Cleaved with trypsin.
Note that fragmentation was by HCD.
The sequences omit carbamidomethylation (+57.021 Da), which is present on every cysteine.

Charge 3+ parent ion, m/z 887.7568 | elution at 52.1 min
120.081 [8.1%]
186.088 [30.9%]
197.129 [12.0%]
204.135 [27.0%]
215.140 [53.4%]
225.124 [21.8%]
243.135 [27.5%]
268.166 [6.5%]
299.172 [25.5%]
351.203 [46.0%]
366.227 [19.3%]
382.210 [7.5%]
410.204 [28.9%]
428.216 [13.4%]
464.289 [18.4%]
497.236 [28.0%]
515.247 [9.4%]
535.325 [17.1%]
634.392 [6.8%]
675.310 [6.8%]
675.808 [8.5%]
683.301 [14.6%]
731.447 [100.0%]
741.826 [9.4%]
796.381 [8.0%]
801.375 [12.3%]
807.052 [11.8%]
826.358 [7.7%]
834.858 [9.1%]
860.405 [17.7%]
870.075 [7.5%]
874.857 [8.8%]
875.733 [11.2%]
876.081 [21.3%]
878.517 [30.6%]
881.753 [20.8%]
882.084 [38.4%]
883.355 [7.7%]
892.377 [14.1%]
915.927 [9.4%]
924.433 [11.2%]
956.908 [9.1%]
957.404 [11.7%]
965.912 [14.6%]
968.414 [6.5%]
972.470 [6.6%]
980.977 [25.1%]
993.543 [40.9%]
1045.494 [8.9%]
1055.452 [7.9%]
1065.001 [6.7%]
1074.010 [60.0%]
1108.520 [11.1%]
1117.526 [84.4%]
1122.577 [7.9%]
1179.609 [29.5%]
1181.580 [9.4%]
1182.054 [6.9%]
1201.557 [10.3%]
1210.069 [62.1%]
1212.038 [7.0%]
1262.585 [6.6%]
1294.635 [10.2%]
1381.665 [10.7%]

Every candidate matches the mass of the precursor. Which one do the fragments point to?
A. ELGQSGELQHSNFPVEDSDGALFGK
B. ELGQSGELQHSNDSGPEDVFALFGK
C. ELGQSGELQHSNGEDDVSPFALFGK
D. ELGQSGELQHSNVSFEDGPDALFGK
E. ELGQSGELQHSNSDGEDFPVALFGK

E, peptide ELGQSGELQHSNSDGEDFPVALFGK. Tally of matched b and y ions: 16 for A, 19 for B, 16 for C, 16 for D and 28 for E.

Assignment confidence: 0.99
Annotation:
mz,ion
731.447,y7
1117.526,y21^2+
1210.069,y23^2+
1074.010,y20^2+
215.140,a2
351.203,y3
993.543,y9
882.084,precursor-NH3^3+
186.088,int GQ
878.517,y8
1179.609,y11
410.204,b4-H2O
497.236,b5-H2O
243.135,b2
204.135,y2
299.172,int LGQ
980.977,y18^2+
225.124,b2-H2O
881.753,precursor-H2O^3+
366.227,y7^2+
464.289,y4
860.405,y16^2+
535.325,y5
683.301,b7-H2O
965.912,b18^2+
892.377,b17^2+
428.216,b4
197.129,int PV
957.404,b18-NH3^2+
924.433,y17^2+
1108.520,y21-H2O^2+
1381.665,y13
1201.557,y23-NH3^2+
1294.635,y12
741.826,b14^2+
515.247,b5
915.927,y17-NH3^2+
956.908,b18-H2O^2+
834.858,b16^2+
1045.494,y19^2+
675.808,b13-NH3^2+
120.081,F immonium
796.381,b8-H2O
1122.577,y10
1055.452,b20-NH3^2+
634.392,y6
675.310,b13-H2O^2+
1065.001,y20-H2O^2+
1262.585,b12-H2O
972.470,y18-NH3^2+
268.166,y5^2+